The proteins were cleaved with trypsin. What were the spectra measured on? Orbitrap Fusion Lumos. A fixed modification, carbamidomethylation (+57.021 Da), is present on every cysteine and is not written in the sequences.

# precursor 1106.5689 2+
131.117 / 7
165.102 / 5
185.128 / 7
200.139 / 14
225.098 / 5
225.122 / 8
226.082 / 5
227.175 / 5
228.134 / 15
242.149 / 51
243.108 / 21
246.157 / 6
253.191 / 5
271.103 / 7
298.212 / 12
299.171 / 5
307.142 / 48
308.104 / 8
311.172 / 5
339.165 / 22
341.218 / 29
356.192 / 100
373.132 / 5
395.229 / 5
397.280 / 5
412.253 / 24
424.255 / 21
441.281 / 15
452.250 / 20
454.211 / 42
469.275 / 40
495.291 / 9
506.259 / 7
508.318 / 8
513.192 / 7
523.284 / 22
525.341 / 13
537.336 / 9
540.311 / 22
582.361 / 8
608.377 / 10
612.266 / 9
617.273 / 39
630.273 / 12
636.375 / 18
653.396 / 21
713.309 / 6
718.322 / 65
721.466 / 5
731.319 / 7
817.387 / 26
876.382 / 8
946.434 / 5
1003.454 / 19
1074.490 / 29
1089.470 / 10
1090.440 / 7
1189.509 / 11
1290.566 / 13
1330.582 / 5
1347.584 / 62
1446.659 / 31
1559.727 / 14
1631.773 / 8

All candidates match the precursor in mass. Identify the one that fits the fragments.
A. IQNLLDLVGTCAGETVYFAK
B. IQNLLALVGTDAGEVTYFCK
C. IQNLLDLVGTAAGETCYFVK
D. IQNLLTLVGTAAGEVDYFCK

(B)
Number of matched b and y ions: 4 for A, 18 for B, 8 for C and 7 for D.

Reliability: 99%
Labelled peaks: y2 at 307.142, y3 at 454.211, y4 at 617.273, y5 at 718.322, y6 at 817.387, y7 at 946.434, y8 at 1003.454, y9 at 1074.490, y10 at 1189.509, y11 at 1290.566, y12 at 1347.584, y13 at 1446.659, y14 at 1559.727, b2 at 242.149, b3 at 356.192, b4 at 469.275, b5 at 582.361, b6 at 653.396, b2-NH3 at 225.122, b3-NH3 at 339.165, b4-NH3 at 452.250, b6-NH3 at 636.375, a4 at 441.281, int LA at 185.128, int NL-CO at 200.139, int LL at 227.175, int NL at 228.134, int QN at 243.108, int LLA at 298.212, int FC at 308.104, int NLL at 341.218, int DAGE at 373.132, int LALV at 397.280, int NLLA at 412.253